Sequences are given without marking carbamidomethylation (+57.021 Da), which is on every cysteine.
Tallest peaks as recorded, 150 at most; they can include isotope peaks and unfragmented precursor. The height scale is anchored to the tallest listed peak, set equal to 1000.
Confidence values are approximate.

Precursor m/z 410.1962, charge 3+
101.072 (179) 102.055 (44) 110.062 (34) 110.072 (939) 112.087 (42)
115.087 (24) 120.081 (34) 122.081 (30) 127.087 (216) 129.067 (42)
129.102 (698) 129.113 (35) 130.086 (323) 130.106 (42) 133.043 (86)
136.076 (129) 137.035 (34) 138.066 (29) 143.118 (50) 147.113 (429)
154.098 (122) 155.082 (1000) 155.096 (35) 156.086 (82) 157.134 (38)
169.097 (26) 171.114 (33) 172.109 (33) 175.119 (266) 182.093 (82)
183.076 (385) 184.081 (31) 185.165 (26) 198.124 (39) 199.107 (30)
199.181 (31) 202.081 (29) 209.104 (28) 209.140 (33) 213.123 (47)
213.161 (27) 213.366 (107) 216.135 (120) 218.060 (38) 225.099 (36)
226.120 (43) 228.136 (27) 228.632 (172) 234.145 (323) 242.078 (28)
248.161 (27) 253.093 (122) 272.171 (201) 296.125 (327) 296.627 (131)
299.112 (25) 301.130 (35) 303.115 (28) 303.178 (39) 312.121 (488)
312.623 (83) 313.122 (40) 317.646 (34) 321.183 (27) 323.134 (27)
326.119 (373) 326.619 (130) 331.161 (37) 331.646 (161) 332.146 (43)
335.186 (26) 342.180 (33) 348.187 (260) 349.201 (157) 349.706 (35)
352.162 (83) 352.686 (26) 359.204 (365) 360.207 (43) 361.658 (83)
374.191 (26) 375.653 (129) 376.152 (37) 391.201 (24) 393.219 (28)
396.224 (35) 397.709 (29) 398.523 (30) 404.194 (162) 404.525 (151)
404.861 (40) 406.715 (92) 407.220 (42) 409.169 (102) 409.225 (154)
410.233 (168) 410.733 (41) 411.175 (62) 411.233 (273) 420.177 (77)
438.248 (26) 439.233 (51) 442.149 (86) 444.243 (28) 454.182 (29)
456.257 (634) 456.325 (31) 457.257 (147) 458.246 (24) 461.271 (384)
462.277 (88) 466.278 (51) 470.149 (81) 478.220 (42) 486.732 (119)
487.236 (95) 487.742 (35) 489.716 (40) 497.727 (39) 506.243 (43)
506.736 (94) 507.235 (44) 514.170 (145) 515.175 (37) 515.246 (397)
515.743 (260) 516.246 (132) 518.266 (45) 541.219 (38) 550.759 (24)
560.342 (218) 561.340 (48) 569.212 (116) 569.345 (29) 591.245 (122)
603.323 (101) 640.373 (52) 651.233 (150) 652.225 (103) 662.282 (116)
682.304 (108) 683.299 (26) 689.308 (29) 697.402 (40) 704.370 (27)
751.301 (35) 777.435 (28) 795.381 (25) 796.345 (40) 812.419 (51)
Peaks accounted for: y1 147.113 | y2 234.145 | y3 348.187 | y4 461.271 | y5 560.342 | y6 697.402 | y6(2+) 349.201 | y7 812.419 | y7(2+) 406.715 | y8(2+) 486.732 | y9(2+) 515.246 | y10(2+) 550.759 | y1-H2O 129.102 | y1-NH3 130.086 | y2-H2O 216.135 | y3-NH3 331.161 | y4-NH3 444.243 | y7-H2O(2+) 397.709 | y8-NH3(2+) 478.220 | y9-H2O(2+) 506.243 | y9-NH3(2+) 506.736 | b2-H2O 182.093 | b2-NH3 183.076 | b5-H2O 514.170 | b6-H2O 651.233 | b6-NH3 652.225 | b6-H2O(2+) 326.119 | b7-H2O(2+) 375.653 | b9-NH3(2+) 489.716 | a1 101.072 | a2 172.109 | parent-H2O(3+) 404.194 | AG internal 129.067 | VL-CO internal 185.165 | NS internal 202.081 | VL internal 213.161 | GC internal 218.060 | DH-CO internal 225.099 | LN internal 228.136 | DH internal 253.093 | DHV internal 352.162 | GCDH internal 470.149 | imm. H 110.072 | imm. C(cam) 133.043 | y1-H2O iso1 130.106 | b2-NH3 iso1 184.081 | b6-H2O(2+) iso1 326.619 | y6(2+) iso1 349.706 | b7-H2O(2+) iso1 376.152 | parent-H2O(3+) iso1 404.525 | parent-H2O(3+) iso2 404.861 | y7(2+) iso1 407.220 | y4 iso1 462.277 | y8(2+) iso1 487.236 | y8(2+) iso2 487.742 | y9-NH3(2+) iso1 507.235 | b5-H2O iso1 515.175 | y9(2+) iso1 515.743 | y9(2+) iso2 516.246 | y5 iso1 561.340
Putative peptide: QAGCDHVLNSK, probability 99%
Formula: C49H81N17O18S
Monoisotopic mass: 1227.5666 Da
Explained intensity: 51%
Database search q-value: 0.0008
Order taken from the database: none

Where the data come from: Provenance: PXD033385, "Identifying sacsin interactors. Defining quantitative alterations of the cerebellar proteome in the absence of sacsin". Organisms in this study: Homo sapiens and Mus musculus. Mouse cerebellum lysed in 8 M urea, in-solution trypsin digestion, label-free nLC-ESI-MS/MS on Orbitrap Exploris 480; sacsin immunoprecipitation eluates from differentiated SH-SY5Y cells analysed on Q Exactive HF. The protein sample was treated with trypsin for digestion. Fragmented by HCD.